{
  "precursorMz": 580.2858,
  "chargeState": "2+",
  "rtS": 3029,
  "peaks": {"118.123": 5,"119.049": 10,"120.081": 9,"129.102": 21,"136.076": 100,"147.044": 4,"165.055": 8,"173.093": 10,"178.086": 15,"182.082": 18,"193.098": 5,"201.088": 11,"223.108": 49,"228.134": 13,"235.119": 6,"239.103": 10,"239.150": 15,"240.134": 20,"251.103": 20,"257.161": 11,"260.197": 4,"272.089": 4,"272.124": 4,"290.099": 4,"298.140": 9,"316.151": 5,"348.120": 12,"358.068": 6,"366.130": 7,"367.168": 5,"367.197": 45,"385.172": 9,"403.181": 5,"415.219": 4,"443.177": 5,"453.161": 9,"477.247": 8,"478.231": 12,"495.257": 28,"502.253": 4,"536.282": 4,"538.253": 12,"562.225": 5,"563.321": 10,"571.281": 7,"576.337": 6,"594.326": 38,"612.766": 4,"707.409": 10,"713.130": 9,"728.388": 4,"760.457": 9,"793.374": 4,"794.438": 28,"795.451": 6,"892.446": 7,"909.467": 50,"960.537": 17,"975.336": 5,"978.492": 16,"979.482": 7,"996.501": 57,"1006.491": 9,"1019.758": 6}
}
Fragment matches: 182.082 y1 +Y | 239.103 y2 +G | 367.197 y3 +K | 495.257 y4 +Q | 594.326 y5 +V | 707.409 y6 +L | 794.438 y7 +S | 909.467 y8 +D | 996.501 y9 +S | 251.103 b2 +YS | 366.130 b3 +D | 453.161 b4 +S | 793.374 b7 +LVQ | 978.492 b9 +KG | 477.247 y4-H2O | 478.231 y4-NH3 | 892.446 y8-NH3 | 979.482 y9-NH3 | 348.120 b3-H2O | 223.108 a2 | 571.281 precursor-H2O 2+ | 228.134 int(VQ) | 257.161 int(QK) | 272.089 int(SDS-H2O) | 290.099 int(SDS) | 298.140 int(DSL-H2O) | 316.151 int(DSL) | 403.181 int(SDSL) | 415.219 int(DSLV) | 136.076 Y immonium
Candidate: YSDSLVQKGY, 99%
Precursor error: +1.2 ppm | Backbone bonds with an ion: 9 of 9 | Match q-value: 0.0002 | Source protein: DNA mismatch repair protein Msh6 (MSH6, P52701) | Position in protein: 469-478 | Taxon: Homo sapiens
Probably mixed in: AEAEAITSQKL, 2+, precursor 580.81. Ions: 201.088 b2 | 260.197 y2 | 272.124 b3 | 576.337 y5 | 760.457 y7 | 960.537 y9

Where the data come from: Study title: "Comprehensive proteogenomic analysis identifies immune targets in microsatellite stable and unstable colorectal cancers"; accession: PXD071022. The sample comes from Homo sapiens. Experimental condition: material: primary tumor tissue (large intestine); clinical group: mucinous adenocarcinoma; extract: HLA class I peptides (W6/32 immunoprecipitation). Measurement was carried out with no protease digestion. The instrument was Orbitrap Ascend.